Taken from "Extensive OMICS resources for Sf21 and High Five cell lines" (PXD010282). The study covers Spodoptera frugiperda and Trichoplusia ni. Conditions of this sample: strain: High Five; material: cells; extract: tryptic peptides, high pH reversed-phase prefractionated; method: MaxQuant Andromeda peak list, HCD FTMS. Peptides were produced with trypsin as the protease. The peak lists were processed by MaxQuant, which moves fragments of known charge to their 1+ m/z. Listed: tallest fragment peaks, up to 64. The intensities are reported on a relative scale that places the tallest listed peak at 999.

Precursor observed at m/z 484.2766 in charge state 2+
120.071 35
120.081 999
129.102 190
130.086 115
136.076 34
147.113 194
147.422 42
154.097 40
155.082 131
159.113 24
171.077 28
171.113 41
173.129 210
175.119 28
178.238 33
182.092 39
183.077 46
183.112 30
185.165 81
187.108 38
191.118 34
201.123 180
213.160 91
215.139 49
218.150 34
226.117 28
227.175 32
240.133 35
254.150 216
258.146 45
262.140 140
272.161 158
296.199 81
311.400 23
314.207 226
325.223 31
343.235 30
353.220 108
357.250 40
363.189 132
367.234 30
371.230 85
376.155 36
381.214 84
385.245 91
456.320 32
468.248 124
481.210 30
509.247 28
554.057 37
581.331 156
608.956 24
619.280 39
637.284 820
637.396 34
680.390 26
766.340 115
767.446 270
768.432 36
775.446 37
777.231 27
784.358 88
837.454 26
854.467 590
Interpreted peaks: 129.102 [y1-H2O]; 130.086 [y1-NH3]; 136.076 [imm Y]; 147.113 [y1]; 173.129 [a2]; 183.112 [b2-H2O]; 201.123 [b2]; 218.150 [y2]; 226.117 [y4-NH3++]; 381.214 [y3]; 468.248 [y4]; 581.331 [y5]; 680.390 [y6]; 854.467 [y8]
Assignment: ISSVLSYAK
Est. probability: 0.99
Mods: none
Chemical formula: C44H74N10O14
Theoretical neutral mass: 966.5386 Da
Explained intensity: 29%
Backbone bonds with an ion: 8 of 8
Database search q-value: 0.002
Species: Trichoplusia ni
Neutral mass: 966.539 Da
Residues whose order the peaks leave open: none